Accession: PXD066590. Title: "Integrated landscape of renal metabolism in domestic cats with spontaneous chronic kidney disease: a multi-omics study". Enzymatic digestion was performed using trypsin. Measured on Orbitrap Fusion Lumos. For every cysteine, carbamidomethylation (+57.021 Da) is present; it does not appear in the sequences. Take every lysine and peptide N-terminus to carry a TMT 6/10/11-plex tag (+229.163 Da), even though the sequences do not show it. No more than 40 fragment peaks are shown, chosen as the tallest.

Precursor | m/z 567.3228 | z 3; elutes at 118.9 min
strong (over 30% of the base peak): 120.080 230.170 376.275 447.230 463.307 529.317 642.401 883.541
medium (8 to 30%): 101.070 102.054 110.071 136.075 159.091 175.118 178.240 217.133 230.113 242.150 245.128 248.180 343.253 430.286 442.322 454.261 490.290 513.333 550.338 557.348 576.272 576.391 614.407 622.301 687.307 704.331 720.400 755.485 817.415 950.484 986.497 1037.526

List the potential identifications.
ELGLLQLQEGASGR
Conf.: 0.98

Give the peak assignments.
mz,ion
175.118,y1
447.230,y5
576.272,y6
704.331,y7
817.415,y8
529.317,b3
642.401,b4
755.485,b5
883.541,b6
687.307,y7-NH3
614.407,a4
101.070,immonium Q
102.054,immonium E
230.170,whole tag

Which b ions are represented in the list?
b3, b4, b5 and b6.

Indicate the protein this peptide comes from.
Tetratricopeptide repeat protein 39B (TTC39B, A0ABI7XN00), residues 333 to 346.

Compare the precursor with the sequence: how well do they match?
By calculation the m/z is 567.3229, which means an error of -0.1 ppm.

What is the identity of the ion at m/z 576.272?
m/z 576.272 represents y6, namely the last 6 residues (EGASGR), charge 1+.